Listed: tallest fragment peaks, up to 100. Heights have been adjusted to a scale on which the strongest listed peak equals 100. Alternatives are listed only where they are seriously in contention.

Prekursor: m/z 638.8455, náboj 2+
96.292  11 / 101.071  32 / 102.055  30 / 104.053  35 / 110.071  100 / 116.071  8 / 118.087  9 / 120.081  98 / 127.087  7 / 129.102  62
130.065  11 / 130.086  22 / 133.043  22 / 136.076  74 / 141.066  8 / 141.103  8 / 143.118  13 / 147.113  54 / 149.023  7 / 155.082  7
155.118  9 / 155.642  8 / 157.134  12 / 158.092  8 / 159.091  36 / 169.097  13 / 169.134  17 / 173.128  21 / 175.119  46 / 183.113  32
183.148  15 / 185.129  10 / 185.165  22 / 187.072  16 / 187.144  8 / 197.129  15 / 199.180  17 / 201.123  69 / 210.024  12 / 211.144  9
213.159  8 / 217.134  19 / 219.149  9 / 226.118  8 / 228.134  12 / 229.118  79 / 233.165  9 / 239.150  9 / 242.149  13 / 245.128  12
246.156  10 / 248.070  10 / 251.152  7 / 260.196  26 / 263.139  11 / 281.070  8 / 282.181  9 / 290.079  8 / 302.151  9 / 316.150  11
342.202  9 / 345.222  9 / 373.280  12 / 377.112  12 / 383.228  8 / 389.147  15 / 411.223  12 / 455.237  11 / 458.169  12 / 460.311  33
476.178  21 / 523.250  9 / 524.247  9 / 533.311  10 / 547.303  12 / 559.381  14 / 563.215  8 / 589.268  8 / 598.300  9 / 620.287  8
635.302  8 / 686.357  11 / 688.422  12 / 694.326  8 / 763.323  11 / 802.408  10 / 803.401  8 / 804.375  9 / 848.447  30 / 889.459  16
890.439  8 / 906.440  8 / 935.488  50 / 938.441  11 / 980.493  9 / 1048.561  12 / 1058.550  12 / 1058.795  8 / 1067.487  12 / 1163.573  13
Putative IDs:
1. LDLSC(+57.02)EVSLLK (0.99)
Monoisotopic mass: 1275.6744 Da
Precursor mass error: +1.6 ppm
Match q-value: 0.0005
Peaks accounted for: immonium E (102.055) | y1-H2O (129.102) | y1-NH3 (130.086) | immonium C(cam) (133.043) | y1 (147.113) | a2 (201.123) | b2 (229.118) | y2 (260.196) | int DLS (316.150) | b3 (342.202) | y3 (373.280) | int SC(+57.02)E (377.112) | int C(+57.02)EV (389.147) | b4-H2O (411.223) | y4 (460.311) | int DLSC(+57.02) (476.178) | y5 (559.381) | b5 (589.268) | y6 (688.422) | y7 (848.447) | y8 (935.488) | y9 (1048.561)

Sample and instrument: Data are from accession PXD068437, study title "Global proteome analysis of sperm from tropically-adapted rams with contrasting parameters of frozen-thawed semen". Taxon: Ovis aries. The sample: strain: hair sheep. Peptides were produced with trypsin as the protease. Mass spectrometer used: Q Exactive Plus.